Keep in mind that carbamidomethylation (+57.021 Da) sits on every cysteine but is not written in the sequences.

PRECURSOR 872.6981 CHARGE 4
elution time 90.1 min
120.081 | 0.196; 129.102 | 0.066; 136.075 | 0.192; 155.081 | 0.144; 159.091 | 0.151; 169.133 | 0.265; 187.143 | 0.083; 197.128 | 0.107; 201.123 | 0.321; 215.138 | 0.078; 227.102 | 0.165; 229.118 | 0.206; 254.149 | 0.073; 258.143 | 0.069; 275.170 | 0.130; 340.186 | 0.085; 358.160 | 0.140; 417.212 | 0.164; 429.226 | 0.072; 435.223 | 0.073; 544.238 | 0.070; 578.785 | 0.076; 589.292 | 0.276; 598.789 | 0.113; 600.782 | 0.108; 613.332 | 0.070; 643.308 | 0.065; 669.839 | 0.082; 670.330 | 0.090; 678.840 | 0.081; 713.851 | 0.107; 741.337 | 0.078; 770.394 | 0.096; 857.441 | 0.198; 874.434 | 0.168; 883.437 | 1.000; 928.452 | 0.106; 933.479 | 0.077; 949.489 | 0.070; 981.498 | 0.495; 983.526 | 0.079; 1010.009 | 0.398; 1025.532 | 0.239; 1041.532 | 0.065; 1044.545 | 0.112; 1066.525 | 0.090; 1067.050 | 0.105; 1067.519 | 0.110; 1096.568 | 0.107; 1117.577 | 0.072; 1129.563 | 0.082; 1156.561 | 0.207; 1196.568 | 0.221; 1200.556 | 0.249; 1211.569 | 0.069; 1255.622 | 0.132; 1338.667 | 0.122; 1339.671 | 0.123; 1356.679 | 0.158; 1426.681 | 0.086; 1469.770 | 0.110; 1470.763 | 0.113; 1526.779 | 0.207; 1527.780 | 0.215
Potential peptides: {"DLEWVERLDVTLGPVPEIGGSEAPAPQNKDQK": "confident, 99%"}
Monoisotopic mass: 3486.7631 Da
Protein match: Probable rRNA-processing protein EBP2 (EBNA1BP2, Q99848)
Residues: 63-94
Taxon: Homo sapiens
Order taken from the database: D1-L2, E6-R7, P14-V15, P16-E17, G19-E22, P24-A25, P26-D30, Q31-K32
Peak annotations:
* 275.170 = y2
* 857.441 = y7
* 429.226 = y7^2+
* 1025.532 = y9
* 1096.568 = y10
* 1426.681 = y14
* 713.851 = y14^2+
* 770.394 = y15^2+
* 883.437 = y17^2+
* 589.292 = y17^3+
* 981.498 = y19^2+
* 1010.009 = y20^2+
* 229.118 = b2
* 358.160 = b3
* 544.238 = b4
* 643.308 = b5
* 928.452 = b7
* 1041.532 = b8
* 1156.561 = b9
* 578.785 = b9^2+
* 1255.622 = b10
* 1356.679 = b11
* 678.840 = b11^2+
* 1469.770 = b12
* 1526.779 = b13
* 129.102 = y1-H2O
* 258.143 = y2-NH3
* 874.434 = y17-H2O^2+
* 1338.667 = b11-H2O
* 669.839 = b11-H2O^2+
* 670.330 = b11-NH3^2+
* 201.123 = a2
* 155.081 = int. GP
* 169.133 = int. PV-CO
* 187.143 = int. TL-CO
* 197.128 = int. PV
* 215.138 = int. TL
* 227.102 = int. PE
* 254.149 = int. GPV
* 340.186 = int. PEI
* 159.091 = imm. W
* 1339.671 = b11-H2O M+1
* 1470.763 = b12 M+1
* 1527.780 = b13 M+1

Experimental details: Taxon: Homo sapiens. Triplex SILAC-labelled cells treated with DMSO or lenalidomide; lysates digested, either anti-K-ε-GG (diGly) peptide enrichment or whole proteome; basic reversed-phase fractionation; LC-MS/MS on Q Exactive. Conditions of this sample: extract: whole proteome; method: triplex SILAC (light/medium/heavy), basic reversed-phase fractionation, Q Exactive; silac mix: light lenalidomide 1 uM, medium lenalidomide 10 uM, heavy DMSO; fraction: 11. Protease for the digest: trypsin. Fragmentation used: HCD.